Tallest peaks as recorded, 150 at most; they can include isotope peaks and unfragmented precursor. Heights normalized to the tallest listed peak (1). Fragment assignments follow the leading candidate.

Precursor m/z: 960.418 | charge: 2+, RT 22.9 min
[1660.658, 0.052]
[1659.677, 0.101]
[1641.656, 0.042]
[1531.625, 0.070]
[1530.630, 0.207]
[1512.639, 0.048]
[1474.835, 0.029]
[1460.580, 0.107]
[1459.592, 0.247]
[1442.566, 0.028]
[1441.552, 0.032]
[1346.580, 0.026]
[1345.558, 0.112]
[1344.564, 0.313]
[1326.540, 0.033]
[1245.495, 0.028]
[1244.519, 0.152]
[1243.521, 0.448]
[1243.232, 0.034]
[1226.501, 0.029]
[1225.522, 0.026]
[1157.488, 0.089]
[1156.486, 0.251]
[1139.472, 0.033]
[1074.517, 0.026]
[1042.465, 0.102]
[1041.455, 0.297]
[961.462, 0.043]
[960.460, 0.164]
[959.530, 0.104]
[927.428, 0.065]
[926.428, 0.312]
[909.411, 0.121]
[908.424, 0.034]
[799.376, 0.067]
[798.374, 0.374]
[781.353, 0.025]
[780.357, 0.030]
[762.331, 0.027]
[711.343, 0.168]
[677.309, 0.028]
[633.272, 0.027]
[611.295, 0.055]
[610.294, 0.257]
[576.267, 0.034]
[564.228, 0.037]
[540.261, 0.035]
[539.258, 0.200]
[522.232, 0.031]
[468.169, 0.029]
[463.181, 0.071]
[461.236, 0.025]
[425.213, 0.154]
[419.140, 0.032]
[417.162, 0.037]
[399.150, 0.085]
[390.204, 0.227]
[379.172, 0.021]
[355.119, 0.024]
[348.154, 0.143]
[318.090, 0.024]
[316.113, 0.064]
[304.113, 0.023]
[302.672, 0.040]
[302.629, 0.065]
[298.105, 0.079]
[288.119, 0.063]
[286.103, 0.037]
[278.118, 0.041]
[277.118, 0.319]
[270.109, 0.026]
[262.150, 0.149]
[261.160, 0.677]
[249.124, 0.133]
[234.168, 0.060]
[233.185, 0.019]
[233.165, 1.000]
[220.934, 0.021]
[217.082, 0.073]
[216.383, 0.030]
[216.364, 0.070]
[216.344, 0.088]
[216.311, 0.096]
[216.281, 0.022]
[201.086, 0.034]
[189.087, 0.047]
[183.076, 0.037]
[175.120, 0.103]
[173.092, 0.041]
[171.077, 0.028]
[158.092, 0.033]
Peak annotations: 175.120 [y1 +R]; 262.150 [y2 +S]; 425.213 [y3 +Y]; 539.258 [y4 +N]; 610.294 [y5 +A]; 711.343 [y6 +T]; 798.374 [y7 +S]; 926.428 [y8 +Q]; 1041.455 [y9 +D]; 1156.486 [y10 +D]; 1243.521 [y11 +S]; 1344.564 [y12 +T]; 1459.592 [y13 +D]; 1530.630 [y14 +A]; 1659.677 [y15 +E]; 261.160 [b2 +IF]; 390.204 [b3 +E]; 461.236 [b4 +A]; 576.267 [b5 +D]; 677.309 [b6 +T]; 158.092 [y1-NH3]; 522.232 [y4-NH3]; 780.357 [y7-H2O]; 908.424 [y8-H2O]; 909.411 [y8-NH3]; 1139.472 [y10-NH3]; 1225.522 [y11-H2O]; 1226.501 [y11-NH3]; 1326.540 [y12-H2O]; 1512.639 [y14-H2O]; 1641.656 [b15-NH3]; 233.165 [a2]; 171.077 [internal TS-H2O]; 173.092 [internal TA]; 183.076 [internal EA-H2O]; 189.087 [internal TS]; 201.086 [internal EA]; 217.082 [internal DT]; 249.124 [internal FE-CO]; 270.109 [internal ADT-H2O]; 277.118 [internal FE]; 286.103 [internal DTS-H2O]; 288.119 [internal ADT]; 298.105 [internal EAD-H2O]; 304.113 [internal DTS]; 316.113 [internal EAD]; 348.154 [internal FEA]; 417.162 [internal EADT]; 419.140 [internal DTSD]; 463.181 [internal FEAD]; 234.168 [a2 M+1]; 540.261 [y4 M+1]; 611.295 [y5 M+1]; 799.376 [y7 M+1]; 927.428 [y8 M+1]; 1042.465 [y9 M+1]; 1157.488 [y10 M+1]; 1244.519 [y11 M+1]; 1345.558 [y12 M+1]; 1531.625 [y14 M+1]
First choice: IFEADTSDDQSTANYSR (99%)
Molecular formula: C79H118N22O34; Monoisotopic mass: 1918.8181 Da; Protein's organism: Echinococcus multilocularis; Neutral mass: 1918.821 Da

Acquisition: Taxonomy: Echinococcus multilocularis. Experimental condition: material: metacestode vesicle tissue; method: nanoLC C18, Q Exactive, data-dependent label-free. The digesting enzyme was trypsin. Ion dissociation was performed by HCD.